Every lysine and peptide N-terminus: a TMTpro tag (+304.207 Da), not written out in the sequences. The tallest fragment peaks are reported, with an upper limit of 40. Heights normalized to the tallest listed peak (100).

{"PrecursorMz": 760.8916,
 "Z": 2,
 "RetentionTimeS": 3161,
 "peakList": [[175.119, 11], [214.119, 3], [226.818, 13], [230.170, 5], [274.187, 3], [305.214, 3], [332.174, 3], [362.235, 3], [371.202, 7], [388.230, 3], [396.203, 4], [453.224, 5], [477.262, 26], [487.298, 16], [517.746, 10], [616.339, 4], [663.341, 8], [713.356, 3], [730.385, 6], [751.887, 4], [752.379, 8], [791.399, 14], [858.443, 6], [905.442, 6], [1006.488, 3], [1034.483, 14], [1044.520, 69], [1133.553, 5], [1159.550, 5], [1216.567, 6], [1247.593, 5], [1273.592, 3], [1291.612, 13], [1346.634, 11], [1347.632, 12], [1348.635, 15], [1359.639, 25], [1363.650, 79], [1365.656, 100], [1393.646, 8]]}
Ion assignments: y1 = 175.119, y2 = 274.187, y3 = 388.230, y4 = 487.298, y5 = 616.339, y6 = 730.385, y7 = 858.443, y8 = 1044.520, y9 = 1159.550, b1 = 362.235, b2 = 477.262, b3 = 663.341, b4 = 791.399, b5 = 905.442, b6 = 1034.483, b7 = 1133.553, b8 = 1247.593, y3-NH3 = 371.202, y6-NH3 = 713.356, a6 = 1006.488, parent-H2O++ = 751.887, parent-NH3++ = 752.379, int(VN) = 214.119, cleaved tag = 305.214
Candidates, best first:
* GDWQNEVNVR | 99%
Chemical formula: C59[13C]7H102N18[15N]2O21 | Calculated mass: 1519.7704 Da | Precursor error: -1.1 ppm | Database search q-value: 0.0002 | Residues whose order the peaks leave open: none

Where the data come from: Cleavage enzyme: trypsin. The instrument in this experiment was Orbitrap Fusion Lumos.